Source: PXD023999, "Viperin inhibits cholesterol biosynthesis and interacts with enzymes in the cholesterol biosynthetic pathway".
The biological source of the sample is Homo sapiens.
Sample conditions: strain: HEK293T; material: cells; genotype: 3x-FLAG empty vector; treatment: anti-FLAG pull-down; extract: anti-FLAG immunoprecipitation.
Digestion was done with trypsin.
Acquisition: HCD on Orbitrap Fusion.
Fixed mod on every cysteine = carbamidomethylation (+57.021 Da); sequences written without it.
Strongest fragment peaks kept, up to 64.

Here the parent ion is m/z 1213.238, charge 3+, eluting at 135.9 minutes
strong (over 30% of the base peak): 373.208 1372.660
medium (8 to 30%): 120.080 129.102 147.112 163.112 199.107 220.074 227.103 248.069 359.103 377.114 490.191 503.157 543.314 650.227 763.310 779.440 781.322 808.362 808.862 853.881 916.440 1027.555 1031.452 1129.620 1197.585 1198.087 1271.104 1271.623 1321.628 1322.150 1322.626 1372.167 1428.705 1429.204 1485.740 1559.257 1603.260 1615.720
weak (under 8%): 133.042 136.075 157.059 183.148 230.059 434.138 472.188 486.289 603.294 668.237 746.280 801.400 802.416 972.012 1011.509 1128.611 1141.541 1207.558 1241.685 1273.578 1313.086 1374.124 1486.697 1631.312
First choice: CSEGSFLLTTFPRPVTVEPMDQLDDEEGLPEK selected as M+1
Assignment confidence: tentative, 60%
Not ruled out: CSEGSFLLTTFPRPVTVEPMDQ[Deamidated]LDDEEGLPEK [speculative, 25%]; something else [speculative, 15%]
Source protein: Non-POU domain-containing octamer-binding protein (NONO, Q15233); Position in protein: 208-239; Protein's organism: Homo sapiens; Measured neutral mass: 3636.692 Da (M+1 peak)
Explained peaks, taking the likeliest candidate: [(147.112, "y1"), (373.208, "y3"), (486.289, "y4"), (543.314, "y5"), (801.400, "y7"), (916.440, "y8"), (1031.452, "y9"), (1615.720, "y14"), (808.362, "y14²⁺"), (1197.585, "y21²⁺"), (1271.104, "y22²⁺"), (1321.628, "y23²⁺"), (1372.167, "y24²⁺"), (1428.705, "y25²⁺"), (248.069, "b2"), (377.114, "b3"), (434.138, "b4"), (668.237, "b6"), (781.322, "b7"), (1011.509, "b18²⁺"), (129.102, "y1-H2O"), (230.059, "b2-H2O"), (359.103, "b3-H2O"), (503.157, "b5-H2O"), (650.227, "b6-H2O"), (763.310, "b7-H2O"), (1322.626, "b12-H2O"), (133.042, "a1"), (220.074, "a2"), (199.107, "int EP-CO"), (227.103, "int EP"), (472.188, "int PMDQ"), (120.080, "Imm-F"), (808.862, "y14²⁺+i"), (1198.087, "y21²⁺+i"), (1372.660, "y24²⁺+i"), (1429.204, "y25²⁺+i")]